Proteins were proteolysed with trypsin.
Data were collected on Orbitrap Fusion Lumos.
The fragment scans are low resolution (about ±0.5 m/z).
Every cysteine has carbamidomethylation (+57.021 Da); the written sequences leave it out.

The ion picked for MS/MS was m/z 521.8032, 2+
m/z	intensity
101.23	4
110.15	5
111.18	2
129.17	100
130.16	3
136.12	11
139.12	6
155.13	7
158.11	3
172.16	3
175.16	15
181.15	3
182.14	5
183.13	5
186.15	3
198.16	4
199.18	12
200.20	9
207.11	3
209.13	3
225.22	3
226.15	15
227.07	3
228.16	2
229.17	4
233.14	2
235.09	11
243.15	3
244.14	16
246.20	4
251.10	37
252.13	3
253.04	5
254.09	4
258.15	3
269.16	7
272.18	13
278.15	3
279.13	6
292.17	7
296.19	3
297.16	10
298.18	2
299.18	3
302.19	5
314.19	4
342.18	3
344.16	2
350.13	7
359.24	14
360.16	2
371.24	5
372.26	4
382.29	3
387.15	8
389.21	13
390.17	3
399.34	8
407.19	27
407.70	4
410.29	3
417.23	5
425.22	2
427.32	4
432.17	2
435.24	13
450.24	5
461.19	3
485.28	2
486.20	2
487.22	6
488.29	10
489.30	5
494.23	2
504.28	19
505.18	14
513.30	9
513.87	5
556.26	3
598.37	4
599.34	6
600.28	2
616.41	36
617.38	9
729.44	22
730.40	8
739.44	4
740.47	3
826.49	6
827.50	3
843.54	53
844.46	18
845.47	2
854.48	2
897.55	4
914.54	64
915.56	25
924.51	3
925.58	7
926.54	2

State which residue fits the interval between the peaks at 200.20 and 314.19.
Measured gap 113.99 versus residue mass 114.04: a match to asparagine (N).

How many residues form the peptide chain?
It contains 9 residues.

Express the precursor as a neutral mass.
The calculation (m/z − 1.00728) × 2 returns 1041.592 Da.

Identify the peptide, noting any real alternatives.
KANIQELAR
Match probability: 99%

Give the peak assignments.
101.23 = a1; 158.11 = y1-NH3; 172.16 = a2; 175.16 = y1; 182.14 = b2-H2O; 200.20 = b2; 229.17 = y2-NH3; 246.20 = y2; 296.19 = b3-H2O; 297.16 = b3-NH3; 314.19 = b3; 359.24 = y3; 360.16 = y3 13C; 399.34 = a4 or b7++; 410.29 = b4-NH3; 427.32 = b4; 488.29 = y4; 598.37 = y5-H2O; 599.34 = y5-NH3; 600.28 = y5-NH3 13C; 616.41 = y5; 617.38 = y5 13C; 729.44 = y6; 730.40 = y6 13C; 826.49 = y7-NH3; 827.50 = y7-NH3 13C; 843.54 = y7; 844.46 = y7 13C; 897.55 = y8-NH3; 914.54 = y8; 915.56 = y8 13C

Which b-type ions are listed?
b2, b3 and b4.